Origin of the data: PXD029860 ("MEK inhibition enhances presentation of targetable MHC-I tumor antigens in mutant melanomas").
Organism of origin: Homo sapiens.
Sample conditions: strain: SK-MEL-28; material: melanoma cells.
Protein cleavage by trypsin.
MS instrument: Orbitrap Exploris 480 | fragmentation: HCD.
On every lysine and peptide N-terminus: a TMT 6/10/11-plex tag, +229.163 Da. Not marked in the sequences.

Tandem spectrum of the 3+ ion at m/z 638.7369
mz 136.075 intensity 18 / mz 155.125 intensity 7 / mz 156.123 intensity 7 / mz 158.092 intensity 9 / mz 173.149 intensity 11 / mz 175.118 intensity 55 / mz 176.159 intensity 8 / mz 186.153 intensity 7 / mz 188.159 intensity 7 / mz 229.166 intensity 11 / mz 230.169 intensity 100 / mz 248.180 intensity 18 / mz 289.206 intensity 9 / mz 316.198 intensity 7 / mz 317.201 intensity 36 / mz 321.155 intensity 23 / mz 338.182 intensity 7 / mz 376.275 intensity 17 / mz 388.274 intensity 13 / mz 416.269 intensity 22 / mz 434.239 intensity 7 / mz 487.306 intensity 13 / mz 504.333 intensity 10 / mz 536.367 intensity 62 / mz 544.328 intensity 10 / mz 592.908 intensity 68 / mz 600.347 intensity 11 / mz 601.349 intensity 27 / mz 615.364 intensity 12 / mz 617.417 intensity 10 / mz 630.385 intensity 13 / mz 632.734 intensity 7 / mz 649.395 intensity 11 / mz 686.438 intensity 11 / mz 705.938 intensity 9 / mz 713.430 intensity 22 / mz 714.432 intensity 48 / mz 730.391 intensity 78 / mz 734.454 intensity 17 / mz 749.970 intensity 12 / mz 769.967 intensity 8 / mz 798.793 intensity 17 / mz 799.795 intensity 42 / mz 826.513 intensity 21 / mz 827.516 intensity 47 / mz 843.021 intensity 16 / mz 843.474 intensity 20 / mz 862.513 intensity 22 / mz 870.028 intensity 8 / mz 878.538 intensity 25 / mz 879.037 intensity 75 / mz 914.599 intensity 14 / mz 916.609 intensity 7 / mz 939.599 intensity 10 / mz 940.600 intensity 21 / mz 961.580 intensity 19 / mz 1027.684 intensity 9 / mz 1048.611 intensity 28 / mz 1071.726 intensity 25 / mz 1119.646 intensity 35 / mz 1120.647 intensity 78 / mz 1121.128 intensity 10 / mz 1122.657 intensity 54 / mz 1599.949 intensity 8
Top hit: SVAQDIPKLQK (prob. 99%)
Formula: C78[13C]12H155N18[15N]3O23
Mass error: -1.5 ppm
From protein: Dual specificity protein phosphatase 3 (DUSP3, P51452)
Protein positions: 43-53
Taxon: Homo sapiens
Residues the ladder does not order: P7-K8
Peak identities:
376.275,y1+
504.333,y2+
617.417,y3+
1071.726,y5+
536.367,y5++
592.908,y6++
749.970,y9++
317.201,b1+
416.269,b2+
487.306,b3+
615.364,b4+
730.391,b5+
843.474,b6+
649.395,b8++
705.938,b9++
769.967,b10++
289.206,a1+
388.274,a2+
632.734,precursor-H2O+++
230.169,whole tag